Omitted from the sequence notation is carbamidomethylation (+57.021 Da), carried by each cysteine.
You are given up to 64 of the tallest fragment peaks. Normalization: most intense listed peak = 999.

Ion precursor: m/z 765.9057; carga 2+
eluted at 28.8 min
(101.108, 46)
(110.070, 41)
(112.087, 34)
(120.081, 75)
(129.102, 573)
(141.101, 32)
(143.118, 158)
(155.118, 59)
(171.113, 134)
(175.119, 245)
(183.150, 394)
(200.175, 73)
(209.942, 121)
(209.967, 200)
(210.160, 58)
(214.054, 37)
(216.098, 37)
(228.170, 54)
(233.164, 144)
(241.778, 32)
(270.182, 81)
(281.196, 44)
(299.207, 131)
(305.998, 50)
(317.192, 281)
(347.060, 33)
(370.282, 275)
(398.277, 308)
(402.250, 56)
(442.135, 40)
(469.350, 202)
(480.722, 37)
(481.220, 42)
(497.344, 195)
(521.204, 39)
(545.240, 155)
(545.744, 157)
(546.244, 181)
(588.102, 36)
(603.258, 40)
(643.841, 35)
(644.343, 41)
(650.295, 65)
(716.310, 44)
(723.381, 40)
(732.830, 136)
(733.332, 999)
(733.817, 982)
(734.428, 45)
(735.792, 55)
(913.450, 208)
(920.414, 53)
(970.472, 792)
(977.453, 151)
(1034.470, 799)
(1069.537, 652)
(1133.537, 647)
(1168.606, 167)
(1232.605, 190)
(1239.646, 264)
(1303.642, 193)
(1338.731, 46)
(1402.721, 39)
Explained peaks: y1 = 175.119; y3 = 317.192; y6 = 650.295; y10 = 977.453; y11 = 1034.470; y12 = 1133.537; y13 = 1232.605; y14 = 1303.642; y15 = 1402.721; b2 = 228.170; b3 = 299.207; b4 = 398.277; b5 = 497.344; y10-64 = 913.450; y11-64 = 970.472; y12-64 = 1069.537; y13-64 = 1168.606; y14-64 = 1239.646; b2-18 = 210.160; b3-18 = 281.196; a1 = 101.108; a2 = 200.175; a4 = 370.282; a5 = 469.350; internal VAV = 270.182; immonium R-17 = 112.087
Suggested sequence: KVAVVGGGNVAM[+15.9949]DAAR (99%)
Molecular formula: C63H111N21O21S; Calculated mass: 1529.7984 Da; Cleavages seen: 9 of 15; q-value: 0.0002; Protein: Glutamate synthase (aspB1, Q18C58); Residues: 282-297; Protein's organism: Clostridioides difficile; Precursor neutral mass: 1529.797 Da; Order taken from the database: G7-V10, A11-D13

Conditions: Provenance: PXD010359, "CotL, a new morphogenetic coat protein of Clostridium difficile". Source organism: Clostridioides difficile 630. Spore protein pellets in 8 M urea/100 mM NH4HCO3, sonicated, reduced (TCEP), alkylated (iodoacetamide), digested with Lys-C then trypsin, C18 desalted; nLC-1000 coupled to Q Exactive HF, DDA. Sample conditions: strain: 630; material: spores; extract: total spore proteins, urea 8 M. Digested with trypsin. Fragmentation was carried out by HCD, with Q Exactive HF as the instrument.